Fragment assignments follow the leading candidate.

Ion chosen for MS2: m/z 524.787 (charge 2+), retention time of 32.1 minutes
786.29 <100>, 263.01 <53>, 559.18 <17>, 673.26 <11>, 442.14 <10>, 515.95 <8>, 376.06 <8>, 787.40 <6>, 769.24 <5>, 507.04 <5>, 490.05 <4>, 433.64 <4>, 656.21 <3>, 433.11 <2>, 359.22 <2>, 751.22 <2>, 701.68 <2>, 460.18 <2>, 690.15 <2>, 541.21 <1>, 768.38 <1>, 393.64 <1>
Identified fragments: y(2) +PF = 263.01 | y(3) +L = 376.06 | y(4) +N = 490.05 | b(3) +KET = 359.22 | b(4) +T = 460.18 | b(5) +V = 559.18 | b(6) +N = 673.26 | b(7) +L = 786.29 | b(5)-H2O = 541.21 | b(6)-NH3 = 656.21 | b(7)-H2O = 768.38 | b(7)-NH3 = 769.24 | b(4)-H2O or b(8)++ = 442.14 | b(7) 13C = 787.40
Leading candidate: KETTVNLPF
Assignment confidence: 99%
Modified residues: none
Intensity explained: 90%
Cleavages seen: 5 of 8
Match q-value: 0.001
From protein: Chaperone protein DnaK (dnaK, Q9HRY2)
Position in protein: 250-258
Protein's organism: Halobacterium salinarum
Measured neutral mass: 1047.559 Da
Specificity: one end was not made by the enzyme

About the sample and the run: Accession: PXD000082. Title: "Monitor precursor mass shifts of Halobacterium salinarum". The study covers Halobacterium salinarum and Homo sapiens. The sample: strain: NRC-1; material: gas vesicle-depleted cell lysate; medium: complex Halobacterium medium with trace metals (CM+). Digestion of the proteins employed trypsin. The spectra come from LTQ Orbitrap, and fragmentation was by CID. Fragment m/z values are accurate only to about 0.5.